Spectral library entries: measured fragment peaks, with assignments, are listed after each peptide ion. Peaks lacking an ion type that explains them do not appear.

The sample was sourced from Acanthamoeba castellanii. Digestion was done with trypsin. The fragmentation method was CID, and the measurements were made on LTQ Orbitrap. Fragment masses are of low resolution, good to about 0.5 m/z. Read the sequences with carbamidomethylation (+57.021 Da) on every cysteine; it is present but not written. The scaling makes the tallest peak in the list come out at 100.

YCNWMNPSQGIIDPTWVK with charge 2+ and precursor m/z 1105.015
[
432.32 : 20% (y3);
612.60 : 17% (y5-H2O);
624.28 : 13% (b4);
630.33 : 57% (y5);
631.51 : 22% (y5 13C);
745.53 : 32% (y6);
755.43 : 27% (b5);
841.69 : 25% (y7-NH3 or a6);
852.30 : 64% (b6-NH3);
853.27 : 17% (b6-NH3 13C);
858.70 : 39% (y7);
869.41 : 32% (b6);
886.67 : 10% (y15++);
1028.69 : 30% (y9);
1036.62 : 12% (b8-NH3);
1181.38 : 9% (b9);
1340.74 : 100% (y12);
1351.72 : 17% (b11);
1454.94 : 67% (y13);
1464.95 : 27% (b12);
1465.89 : 20% (b12 13C);
1579.87 : 43% (b13);
1580.72 : 33% (b13 13C);
1886.24 : 11% (y16);
1964.01 : 14% (b16)
]
Probability correct: 99%

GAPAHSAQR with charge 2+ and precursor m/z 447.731
[
299.78 : 6% (y5++);
374.59 : 13% (y3 or y7-H2O++);
383.82 : 100% (y7++);
434.28 : 5% (b5);
435.35 : 2% (b5 13C);
438.94 : 14% (precursor-H2O++);
461.23 : 8% (y4);
462.26 : 2% (y4 13C);
598.29 : 11% (y5);
669.46 : 4% (y6);
670.45 : 2% (y6 13C);
766.52 : 3% (y7);
767.46 : 1% (y7 13C)
]
Probability correct: 99%

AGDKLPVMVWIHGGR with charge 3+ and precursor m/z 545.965
[
213.70 : 13% (y4++);
289.22 : 25% (y3);
372.30 : 11% (b4);
412.76 : 14% (y7++);
426.33 : 100% (y4);
427.33 : 18% (y4 13C);
465.36 : 10% (y12+++);
478.71 : 25% (y8++);
485.37 : 37% (b5);
539.37 : 55% (y5);
540.39 : 13% (y5 13C);
576.56 : 54% (y10++);
633.13 : 35% (y11++);
674.64 : 15% (b12++);
681.62 : 19% (b7);
702.95 : 5% (b13++);
725.56 : 40% (y6);
726.56 : 14% (y6 13C);
783.36 : 12% (y14++);
812.60 : 21% (b8);
813.68 : 10% (b8 13C);
824.64 : 12% (y7);
825.73 : 6% (y7 13C);
911.65 : 26% (b9);
912.81 : 14% (b9 13C);
955.62 : 7% (y8);
1054.78 : 7% (y9);
1210.88 : 7% (b11)
]
Probability correct: 99%

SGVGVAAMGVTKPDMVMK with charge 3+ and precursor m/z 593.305
[
301.23 : 3% (b4);
400.30 : 10% (b5);
471.33 : 5% (b6);
545.43 : 26% (y16+++);
618.90 : 3% (y11++);
654.37 : 11% (y12++);
690.11 : 80% (y13++);
720.44 : 11% (y6);
721.40 : 4% (y6 13C);
739.68 : 21% (y14++);
768.20 : 100% (y15++);
816.44 : 2% (b17++);
817.73 : 8% (y16++);
930.57 : 4% (b11)
]
Probability correct: 99%